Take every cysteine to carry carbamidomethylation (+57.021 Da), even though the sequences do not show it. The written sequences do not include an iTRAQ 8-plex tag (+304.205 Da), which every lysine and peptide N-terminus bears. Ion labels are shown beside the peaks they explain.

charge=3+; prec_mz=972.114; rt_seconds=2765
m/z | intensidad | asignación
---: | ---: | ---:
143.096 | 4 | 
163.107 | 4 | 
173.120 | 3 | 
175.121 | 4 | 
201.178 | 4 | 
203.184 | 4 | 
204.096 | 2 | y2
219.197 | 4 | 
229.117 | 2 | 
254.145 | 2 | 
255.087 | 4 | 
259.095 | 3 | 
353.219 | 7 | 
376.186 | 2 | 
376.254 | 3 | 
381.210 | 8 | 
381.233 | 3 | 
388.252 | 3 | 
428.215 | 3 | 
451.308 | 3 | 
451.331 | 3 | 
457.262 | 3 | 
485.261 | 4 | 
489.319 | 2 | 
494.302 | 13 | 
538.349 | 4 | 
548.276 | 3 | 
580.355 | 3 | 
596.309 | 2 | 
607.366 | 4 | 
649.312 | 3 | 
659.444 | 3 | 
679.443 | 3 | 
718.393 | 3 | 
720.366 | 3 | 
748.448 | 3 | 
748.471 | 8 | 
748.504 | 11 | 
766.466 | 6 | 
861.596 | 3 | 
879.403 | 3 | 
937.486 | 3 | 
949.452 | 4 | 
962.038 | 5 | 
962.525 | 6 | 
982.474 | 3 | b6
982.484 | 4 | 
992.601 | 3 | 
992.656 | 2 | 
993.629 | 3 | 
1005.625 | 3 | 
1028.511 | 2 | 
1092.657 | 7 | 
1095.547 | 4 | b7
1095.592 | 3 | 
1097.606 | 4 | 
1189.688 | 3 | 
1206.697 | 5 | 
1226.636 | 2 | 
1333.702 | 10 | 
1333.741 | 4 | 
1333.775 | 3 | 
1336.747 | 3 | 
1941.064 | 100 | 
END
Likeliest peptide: TANFDELMAAAAAEGGENGDVEENNA
ID confidence: 60%
Observed mass: 2913.320 Da

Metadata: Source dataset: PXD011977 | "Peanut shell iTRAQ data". The sample under study is from Arachis hypogaea. Recorded for this sample: run type: fraction series; material: shell; extract: high-pH reversed-phase peptide fraction; itraq channels: mixed treatment conditions. Protease used: trypsin. Measured on TripleTOF 5600.